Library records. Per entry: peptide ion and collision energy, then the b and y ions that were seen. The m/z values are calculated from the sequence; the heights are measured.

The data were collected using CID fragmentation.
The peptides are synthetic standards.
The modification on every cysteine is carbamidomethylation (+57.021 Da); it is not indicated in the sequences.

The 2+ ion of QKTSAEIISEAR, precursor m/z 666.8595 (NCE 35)
246.156 38 y2
257.161 17 b2
323.164 8 b6++
358.208 11 b3
375.199 17 y3
409.224 11 y7++
436.248 8 b8++
445.241 5 b4
462.231 68 y4
488.259 14 y9++
516.278 27 b5
538.783 31 y10++
544.285 22 b10++
575.315 49 y5
645.320 57 b6
688.399 30 y6
758.404 15 b7
817.441 34 y7
871.488 12 b8
888.479 25 y8
958.520 20 b9
975.511 47 y9
1076.558 100 y10
1087.563 20 b10
1158.600 9 b11
1204.653 6 y11

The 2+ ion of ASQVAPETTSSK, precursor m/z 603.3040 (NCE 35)
234.145 1 y2
287.135 10 b3
321.177 1 y3
375.187 2 y7++
386.203 23 b4
422.225 5 y4
457.241 47 b5
460.240 1 y9++
523.272 3 y5
524.269 12 y10++
554.293 3 b6
567.786 7 y11++
652.315 1 y6
683.336 4 b7
749.368 100 y7
784.384 2 b8
820.405 59 y8
885.431 1 b9
919.473 24 y9
972.463 2 b10
1059.495 2 b11

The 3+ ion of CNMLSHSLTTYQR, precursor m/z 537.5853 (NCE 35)
175.119 3 y1
275.081 18 b2
284.148 4 y4++
303.178 9 y2
334.672 10 y5++
372.152 11 b6++
391.214 1 y6++
406.121 22 b3
415.668 18 b7++
434.730 4 y7++
466.241 29 y3
472.210 17 b8++
503.259 13 y8++
519.205 19 b4
522.734 22 b9++
546.775 17 y9++
567.289 30 y4
573.258 4 b10++
603.317 42 y10++
606.237 2 b5
654.789 2 b11++
668.336 100 y5
668.838 100 y11++
718.818 2 b12++
725.859 14 y12++
743.296 6 b6
781.420 11 y6
830.328 5 b7
868.452 12 y7
943.412 6 b8
1005.511 1 y8
1044.460 1 b9
1092.543 1 y9
1145.508 1 b10
1336.668 1 y11

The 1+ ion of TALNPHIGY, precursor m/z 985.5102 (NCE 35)
286.176 1 b3
352.187 1 y3
400.219 2 b4
489.246 10 y4
497.272 1 b5
586.298 51 y5
634.331 28 b6
700.341 5 y6
747.415 100 b7
804.436 22 b8
813.425 7 y7
884.462 1 y8

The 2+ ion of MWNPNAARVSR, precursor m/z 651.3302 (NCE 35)
262.151 5 y2
318.127 43 b2
330.201 1 y6++
361.219 11 y3
387.222 3 y7++
432.170 24 b3
435.749 76 y8++
471.224 1 b8++
492.770 58 y9++
517.320 5 y4
520.758 2 b9++
529.223 5 b4
564.274 3 b10++
585.810 19 y10++
588.358 8 y5
643.266 100 b5
659.395 5 y6
714.303 20 b6
773.438 4 y7
785.340 2 b7
870.490 37 y8
941.441 12 b8
984.533 14 y9
1040.509 6 b9
1127.542 38 b10
1170.613 1 y10

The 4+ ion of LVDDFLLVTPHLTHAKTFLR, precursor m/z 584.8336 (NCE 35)
175.119 1 y1
213.160 36 b2
218.139 1 y3++
245.822 1 y6+++
288.203 1 y2
291.508 1 y7+++
325.191 1 y8+++
328.187 7 b3
368.229 2 y6++
408.572 13 y10+++
436.759 1 y7++
440.923 13 y11+++
443.214 6 b4
474.605 51 y12+++
487.283 3 y8++
507.628 22 y13+++
534.628 1 b14+++
536.319 5 y4
545.323 21 y14+++
558.307 4 b15+++
590.282 2 b5
601.005 1 b16+++
612.354 6 y10++
625.843 1 b11++
634.688 1 b17+++
660.880 44 y11++
664.414 3 y5
682.385 3 b12++
683.710 1 b18+++
703.366 31 b6
708.725 15 y18+++
711.404 76 y12++
721.405 4 b19+++
735.451 2 y6
760.938 100 y13++
801.438 2 b14++
816.450 6 b7
817.480 71 y14++
872.510 1 y7
874.023 21 y15++
901.004 1 b16++
915.519 7 b8
947.557 3 y16++
951.528 1 b17++
973.558 1 y8
1016.566 1 b9
1025.062 1 b18++
1086.642 1 y9

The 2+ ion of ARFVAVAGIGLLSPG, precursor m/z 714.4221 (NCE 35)
228.146 2 b2
260.124 21 y3
358.216 4 b7++
373.208 5 y4
375.214 6 b3
386.727 2 b8++
443.269 3 b9++
474.282 7 b4
486.292 5 y5
528.322 16 b11++
543.314 22 y6
545.319 10 b5
584.864 22 b12++
628.380 63 b13++
644.388 31 b6
656.398 6 y7
676.906 76 b14++
772.446 4 b8
784.456 20 y9
883.525 12 y10
885.531 40 b9
942.552 5 b10
954.562 7 y11
1053.630 3 y12
1055.636 25 b11
1168.720 54 b12
1200.699 2 y13
1255.752 100 b13